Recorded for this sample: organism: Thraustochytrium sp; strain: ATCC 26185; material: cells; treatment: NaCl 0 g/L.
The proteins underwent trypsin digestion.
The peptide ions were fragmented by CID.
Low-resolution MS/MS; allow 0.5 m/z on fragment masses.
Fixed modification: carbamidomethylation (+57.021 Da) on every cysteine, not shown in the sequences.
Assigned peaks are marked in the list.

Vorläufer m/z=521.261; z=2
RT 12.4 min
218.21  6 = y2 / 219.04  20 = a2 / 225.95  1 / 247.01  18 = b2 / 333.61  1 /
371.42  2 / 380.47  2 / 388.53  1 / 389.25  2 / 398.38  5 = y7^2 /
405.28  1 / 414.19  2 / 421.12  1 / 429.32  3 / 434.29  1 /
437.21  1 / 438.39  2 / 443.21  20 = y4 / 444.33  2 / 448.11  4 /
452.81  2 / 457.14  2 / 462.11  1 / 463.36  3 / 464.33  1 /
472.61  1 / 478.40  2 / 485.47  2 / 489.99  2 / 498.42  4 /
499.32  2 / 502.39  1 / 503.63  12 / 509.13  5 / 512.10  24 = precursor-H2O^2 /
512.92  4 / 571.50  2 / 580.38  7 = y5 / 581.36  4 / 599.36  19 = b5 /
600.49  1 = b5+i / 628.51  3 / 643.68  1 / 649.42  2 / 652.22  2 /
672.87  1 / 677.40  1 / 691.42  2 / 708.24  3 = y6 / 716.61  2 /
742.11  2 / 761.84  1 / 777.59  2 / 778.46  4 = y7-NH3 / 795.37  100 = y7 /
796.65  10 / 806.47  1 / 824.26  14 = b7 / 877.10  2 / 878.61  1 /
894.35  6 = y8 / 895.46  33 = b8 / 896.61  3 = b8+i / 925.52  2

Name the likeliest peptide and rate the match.
FVSQHPQAQ
Confidence: firm

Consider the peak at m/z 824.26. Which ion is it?
The m/z 824.26 peak is b7, meaning the first 7 residues (FVSQHPQ), charge 1+.

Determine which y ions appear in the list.
y2, y4, y5, y6, y7 and y8.

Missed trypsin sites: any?
None.